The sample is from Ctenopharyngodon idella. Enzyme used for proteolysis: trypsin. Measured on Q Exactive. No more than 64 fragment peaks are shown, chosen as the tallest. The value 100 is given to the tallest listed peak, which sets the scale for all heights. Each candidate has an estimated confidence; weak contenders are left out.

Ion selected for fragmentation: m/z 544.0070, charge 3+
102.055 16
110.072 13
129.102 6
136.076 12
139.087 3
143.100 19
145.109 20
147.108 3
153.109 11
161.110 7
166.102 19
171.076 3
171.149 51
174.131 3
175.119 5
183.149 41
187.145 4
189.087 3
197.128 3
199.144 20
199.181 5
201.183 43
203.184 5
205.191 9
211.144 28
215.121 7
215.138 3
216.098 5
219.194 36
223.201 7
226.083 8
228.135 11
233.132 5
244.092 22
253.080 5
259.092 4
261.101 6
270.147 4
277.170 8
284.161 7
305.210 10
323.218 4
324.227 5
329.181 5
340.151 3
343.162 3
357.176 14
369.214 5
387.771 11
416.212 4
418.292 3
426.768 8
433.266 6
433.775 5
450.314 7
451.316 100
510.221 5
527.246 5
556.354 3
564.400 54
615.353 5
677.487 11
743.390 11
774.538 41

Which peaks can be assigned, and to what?
y1 +K(+304.21): 451.316
y2 +L: 564.400
y3 +L: 677.487
y4 +P: 774.538
y4 2+: 387.771
b2 +VV: 199.144
b7: 743.390
b4-H2O: 369.214
a2: 171.149
internal LPL: 324.227
internal TLN: 329.181
internal LNE: 357.176
internal STLN: 416.212
imm E: 102.055
tag ion: 305.210

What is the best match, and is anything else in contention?
#1 VVSTLNELPLLK(+304.21) (99%)

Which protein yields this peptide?
GCHV-induced protein 1 (Gig1, D5KZW6), residues 2 to 13.